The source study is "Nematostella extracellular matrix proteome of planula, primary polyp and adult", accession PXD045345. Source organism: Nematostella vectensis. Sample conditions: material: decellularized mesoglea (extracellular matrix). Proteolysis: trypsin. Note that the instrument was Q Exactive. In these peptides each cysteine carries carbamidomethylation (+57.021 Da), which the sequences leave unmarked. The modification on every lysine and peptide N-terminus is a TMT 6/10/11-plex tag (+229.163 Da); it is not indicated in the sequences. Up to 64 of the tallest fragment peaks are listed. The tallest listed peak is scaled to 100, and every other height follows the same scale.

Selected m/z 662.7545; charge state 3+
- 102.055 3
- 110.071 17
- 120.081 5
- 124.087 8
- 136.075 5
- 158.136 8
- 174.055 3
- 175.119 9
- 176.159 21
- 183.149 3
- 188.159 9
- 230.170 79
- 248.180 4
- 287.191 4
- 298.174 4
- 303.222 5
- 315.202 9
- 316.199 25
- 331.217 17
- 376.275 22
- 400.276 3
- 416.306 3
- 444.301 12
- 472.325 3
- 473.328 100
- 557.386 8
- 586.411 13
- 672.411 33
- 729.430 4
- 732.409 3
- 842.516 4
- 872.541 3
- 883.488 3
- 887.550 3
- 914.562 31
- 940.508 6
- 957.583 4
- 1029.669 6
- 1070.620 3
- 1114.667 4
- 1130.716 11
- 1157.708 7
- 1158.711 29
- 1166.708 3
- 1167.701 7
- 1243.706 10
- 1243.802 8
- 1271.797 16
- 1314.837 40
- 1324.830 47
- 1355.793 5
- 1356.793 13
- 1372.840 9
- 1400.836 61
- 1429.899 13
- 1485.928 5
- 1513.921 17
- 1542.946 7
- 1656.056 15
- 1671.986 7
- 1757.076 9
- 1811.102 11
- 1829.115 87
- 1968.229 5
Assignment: TLLDKEIEIPK
Probability: 0.99
Runners-up: none close
Calculated mass: 1985.2381 Da | Precursor mass error: +1.8 ppm | Intensity explained: 54% | Protein match: Reticulon-like protein (NEMVEDRAFT_v1g139520, A7SZV0) | Measured neutral mass: 1985.242 Da
What each peak is: E immonium (102.055), whole tag (230.170), a1 (303.222), b1 (331.217), y1 (376.275), a2 (416.306), b2 (444.301), y2 (473.328), b3 (557.386), y3 (586.411), b4 (672.411), int KEIE (729.430), y6 (957.583), b5 (1029.669), a6 (1130.716), b6 (1158.711), a7 (1243.802), b7 (1271.797), y7 (1314.837), a8 (1372.840), b8 (1400.836), a9 (1485.928), b9 (1513.921), y9 (1542.946)